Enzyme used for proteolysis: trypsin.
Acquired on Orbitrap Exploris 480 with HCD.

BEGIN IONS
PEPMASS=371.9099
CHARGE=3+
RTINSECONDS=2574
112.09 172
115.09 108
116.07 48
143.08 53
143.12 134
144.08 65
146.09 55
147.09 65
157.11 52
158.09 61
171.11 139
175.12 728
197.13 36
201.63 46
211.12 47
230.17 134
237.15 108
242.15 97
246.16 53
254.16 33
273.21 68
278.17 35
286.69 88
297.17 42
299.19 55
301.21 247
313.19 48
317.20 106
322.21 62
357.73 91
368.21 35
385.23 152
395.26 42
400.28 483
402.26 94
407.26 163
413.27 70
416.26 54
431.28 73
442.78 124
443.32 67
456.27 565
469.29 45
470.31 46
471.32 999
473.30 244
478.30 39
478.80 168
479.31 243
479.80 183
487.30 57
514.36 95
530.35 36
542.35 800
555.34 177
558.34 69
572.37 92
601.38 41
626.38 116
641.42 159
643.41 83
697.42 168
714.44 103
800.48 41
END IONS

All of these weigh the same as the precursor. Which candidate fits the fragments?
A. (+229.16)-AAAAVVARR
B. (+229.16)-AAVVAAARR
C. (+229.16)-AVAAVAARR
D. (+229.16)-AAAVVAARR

Best fit: C

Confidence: very strong, 99%
What each peak is:
112.09: imm. R-17
115.09: AA-28 internal
143.08: AA internal
143.12: VA-28 internal
157.11: y(1)-18
158.09: y(1)-17
171.11: VA internal
175.12: y(1)
201.63: y(3)^2+
230.17: tag ion
237.15: y(4)^2+
242.15: VAA internal
273.21: a(1)
278.17: y(5)-17^2+
286.69: y(5)^2+
299.19: AAR internal
301.21: b(1)
313.19: AAVA internal
322.21: y(6)^2+
357.73: y(7)^2+
385.23: y(3)-17
400.28: b(2)
402.26: y(3)
407.26: y(8)^2+
443.32: a(3)
456.27: y(4)-17
470.31: b(8)^2+
471.32: b(3)
473.30: y(4)
514.36: a(4)
542.35: b(4)
555.34: y(5)-17
572.37: y(5)
626.38: y(6)-17
641.42: b(5)
643.41: y(6)
697.42: y(7)-17
714.44: y(7)